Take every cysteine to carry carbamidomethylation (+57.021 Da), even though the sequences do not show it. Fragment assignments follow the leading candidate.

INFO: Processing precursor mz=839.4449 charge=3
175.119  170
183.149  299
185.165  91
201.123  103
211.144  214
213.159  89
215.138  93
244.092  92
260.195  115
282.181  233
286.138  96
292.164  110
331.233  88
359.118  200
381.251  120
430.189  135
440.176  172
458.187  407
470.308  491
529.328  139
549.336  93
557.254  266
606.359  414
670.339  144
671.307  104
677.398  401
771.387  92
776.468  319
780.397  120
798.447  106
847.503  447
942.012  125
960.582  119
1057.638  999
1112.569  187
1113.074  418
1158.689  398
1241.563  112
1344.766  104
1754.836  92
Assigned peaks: 260.195 [y2] | 331.233 [y3] | 549.336 [y5] | 606.359 [y6] | 677.398 [y7] | 776.468 [y8] | 847.503 [y9] | 960.582 [y10] | 1057.638 [y11] | 529.328 [y11 2+] | 1158.689 [y12] | 244.092 [b3] | 359.118 [b4] | 458.187 [b5] | 557.254 [b6] | 670.339 [b7] | 771.387 [b8] | 440.176 [b5-H2O] | 1241.563 [b14-H2O] | 430.189 [a5] | 183.149 [internal PL-CO] | 185.165 [internal VI-CO] | 201.123 [internal VT] | 211.144 [internal PL] | 213.159 [internal VI] | 215.138 [internal IT] | 282.181 [internal PLA] | 286.138 [internal ADV] | 381.251 [internal PLAV]
Rank 1: GDADVVITGGSEASVTPLAVAGFAALK, almost certain
PTMs: none
Intensity explained: 76%
Bonds covered: 16 of 26
Organism: Moorella thermoacetica
Observed mass: 2515.313 Da
Order not shown by the fragments: G1-A3, G9-V15, F23-A24, L26-K27

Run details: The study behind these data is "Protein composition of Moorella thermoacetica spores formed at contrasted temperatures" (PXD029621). The biological source of the sample is Moorella thermoacetica ATCC 39073. Recorded for this sample: strain: ATCC 39073; material: spores; treatment: sporulation at 55 °C; medium: meat liver agar; extract: total spore protein extract. Enzyme used for proteolysis: trypsin. Fragmentation: HCD; instrument: Exactive Plus.